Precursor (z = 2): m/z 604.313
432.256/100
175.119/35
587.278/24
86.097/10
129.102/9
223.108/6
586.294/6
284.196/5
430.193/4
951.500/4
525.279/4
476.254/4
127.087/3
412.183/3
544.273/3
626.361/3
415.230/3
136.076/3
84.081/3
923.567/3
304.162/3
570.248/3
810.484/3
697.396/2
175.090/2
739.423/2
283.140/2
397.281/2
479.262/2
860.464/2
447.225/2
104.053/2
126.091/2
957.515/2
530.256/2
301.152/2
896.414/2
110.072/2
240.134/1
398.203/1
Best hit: SYPSVNIHYK
Estimated probability: 60%
Competing matches: KQLEM[Oxidation]LSGER at M+1 10%; something else 30%
Fragment annotation under the best match: y7 at 860.464 | y8 at 957.515 | y8++ at 479.262 | y1-H2O at 129.102 | a2 at 223.108 | imm(K-NH3) at 84.081 | imm(L/I) at 86.097 | imm(H) at 110.072 | imm(Y) at 136.076

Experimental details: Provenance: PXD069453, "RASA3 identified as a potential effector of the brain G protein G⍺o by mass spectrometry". The biological source of the sample is Mus musculus. The protein sample was treated with trypsin for digestion. The mass spectrometer was Q Exactive Plus.